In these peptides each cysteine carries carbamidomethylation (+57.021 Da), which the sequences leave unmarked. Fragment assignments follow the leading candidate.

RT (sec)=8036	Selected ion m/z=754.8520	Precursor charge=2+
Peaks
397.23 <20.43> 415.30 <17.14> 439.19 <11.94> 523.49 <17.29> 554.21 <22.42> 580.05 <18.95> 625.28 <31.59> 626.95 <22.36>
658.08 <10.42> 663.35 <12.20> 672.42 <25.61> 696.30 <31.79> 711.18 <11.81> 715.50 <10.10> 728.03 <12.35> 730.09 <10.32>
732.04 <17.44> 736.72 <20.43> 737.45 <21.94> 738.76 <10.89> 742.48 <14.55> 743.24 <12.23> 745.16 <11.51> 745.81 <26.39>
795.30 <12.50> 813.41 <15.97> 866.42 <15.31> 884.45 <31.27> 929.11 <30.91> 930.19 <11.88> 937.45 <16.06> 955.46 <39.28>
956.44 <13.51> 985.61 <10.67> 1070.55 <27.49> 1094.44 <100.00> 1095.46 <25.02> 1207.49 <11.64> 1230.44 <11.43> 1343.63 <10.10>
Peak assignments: 439.19 y3 +CLF, 554.21 y4 +D, 625.28 y5 +A, 696.30 y6 +A, 1094.44 y10, 1207.49 y11 +L, 415.30 b4, 742.48 b7 +PDD, 813.41 b8 +A, 884.45 b9 +A, 955.46 b10 +A, 1070.55 b11 +D, 1230.44 b12 +C, 1343.63 b13 +L, 397.23 b4-H2O, 866.42 b9-H2O, 937.45 b10-H2O, 745.81 p-H2O++, 956.44 b10 M+1, 1095.46 y10 M+1
First choice: SLTLPDDAAADCLF (prob. 99%)
Calculated mass: 1507.6865 Da
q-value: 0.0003
Source protein: Putative hydrolase DDAH2 (DDAH2, O95865)
Position in protein: 209-222
Protein's organism: Homo sapiens
Termini: one end was not made by the enzyme
Order not fixed by the main ion series: S1-T3, P5-D7

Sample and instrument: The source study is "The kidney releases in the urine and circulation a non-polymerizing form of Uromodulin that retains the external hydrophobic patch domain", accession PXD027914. The sample was prepared from Homo sapiens. Sample conditions: method: Orbitrap Fusion Lumos, chymotrypsin digest, CID. Digestion enzyme: chymotrypsin. For these spectra the fragmentation method was CID. Fragments were measured at unit resolution, so match them within 0.5 m/z.